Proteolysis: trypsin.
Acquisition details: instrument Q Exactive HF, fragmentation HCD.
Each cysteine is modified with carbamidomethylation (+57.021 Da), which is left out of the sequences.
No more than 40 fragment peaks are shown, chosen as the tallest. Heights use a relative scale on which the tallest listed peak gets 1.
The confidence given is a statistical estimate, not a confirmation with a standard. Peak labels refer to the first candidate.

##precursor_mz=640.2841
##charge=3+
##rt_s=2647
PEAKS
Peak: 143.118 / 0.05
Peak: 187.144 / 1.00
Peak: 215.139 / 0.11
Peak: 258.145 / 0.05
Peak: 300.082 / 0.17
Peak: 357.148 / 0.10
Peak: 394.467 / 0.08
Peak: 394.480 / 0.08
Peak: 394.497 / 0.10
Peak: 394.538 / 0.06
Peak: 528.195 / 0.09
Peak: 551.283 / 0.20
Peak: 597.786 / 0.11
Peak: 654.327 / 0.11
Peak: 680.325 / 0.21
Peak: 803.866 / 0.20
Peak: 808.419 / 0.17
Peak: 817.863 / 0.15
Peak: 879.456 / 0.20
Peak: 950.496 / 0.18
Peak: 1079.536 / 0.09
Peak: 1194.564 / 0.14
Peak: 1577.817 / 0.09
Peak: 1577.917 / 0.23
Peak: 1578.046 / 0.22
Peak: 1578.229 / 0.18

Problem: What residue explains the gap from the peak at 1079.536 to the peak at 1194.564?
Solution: The gap amounts to 115.028; the matching residue is aspartate (D) at residue mass 115.027.

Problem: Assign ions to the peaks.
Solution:
- a2, 187.144
- y5, 680.325
- y7, 879.456
- y4, 551.283
- y14-H3PO4^2, 803.866
- y8, 950.496
- y6, 808.419
- y10, 1194.564
- b2, 215.139
- y10^2, 597.786
- y11^2, 654.327
- y9, 1079.536
- y2-H2O, 258.145

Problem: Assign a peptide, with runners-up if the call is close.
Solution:
#1 TLS[Phospho]DDLDEAAKEFQEK (99%)

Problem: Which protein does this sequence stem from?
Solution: RNA cytidine acetyltransferase (NAT10, Q9H0A0), residues 932 to 947.

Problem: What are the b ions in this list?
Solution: b2.